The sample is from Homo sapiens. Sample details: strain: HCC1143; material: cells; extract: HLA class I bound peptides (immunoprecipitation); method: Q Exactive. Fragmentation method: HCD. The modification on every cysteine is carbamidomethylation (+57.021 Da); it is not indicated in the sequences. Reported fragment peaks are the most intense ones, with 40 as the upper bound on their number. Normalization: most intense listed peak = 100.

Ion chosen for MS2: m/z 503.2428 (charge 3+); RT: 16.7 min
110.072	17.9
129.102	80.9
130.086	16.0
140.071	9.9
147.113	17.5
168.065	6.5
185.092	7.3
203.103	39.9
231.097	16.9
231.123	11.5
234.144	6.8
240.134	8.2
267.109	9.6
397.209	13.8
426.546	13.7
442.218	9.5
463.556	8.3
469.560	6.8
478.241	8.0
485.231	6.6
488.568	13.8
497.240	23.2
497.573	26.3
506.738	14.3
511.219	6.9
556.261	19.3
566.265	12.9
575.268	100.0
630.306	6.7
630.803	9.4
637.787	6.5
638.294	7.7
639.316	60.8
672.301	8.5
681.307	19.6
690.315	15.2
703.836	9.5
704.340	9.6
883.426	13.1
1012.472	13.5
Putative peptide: TEKHESQRDYSK (firm, 99%)
Organism: Homo sapiens; Precursor neutral mass: 1506.707 Da; Order not shown by the fragments: S6-D9
Peaks accounted for: 147.113: y1+; 234.144: y2+; 397.209: y3+; 883.426: y7+; 442.218: y7++; 1012.472: y8+; 506.738: y8++; 575.268: y9++; 639.316: y10++; 426.546: y10+++; 703.836: y11++; 469.560: y11+++; 231.097: b2+; 556.261: b9++; 637.787: b10++; 681.307: b11++; 129.102: y1-H2O+; 130.086: y1-NH3+; 566.265: y9-H2O++; 630.306: y10-H2O++; 630.803: y10-NH3++; 478.241: b4-H2O+; 672.301: b11-H2O++; 203.103: a2+; 497.240: prec-H2O+++; 267.109: internal HE; 110.072: imm. H; 497.573: prec-H2O+++ isotope; 638.294: b10++ isotope; 704.340: y11++ isotope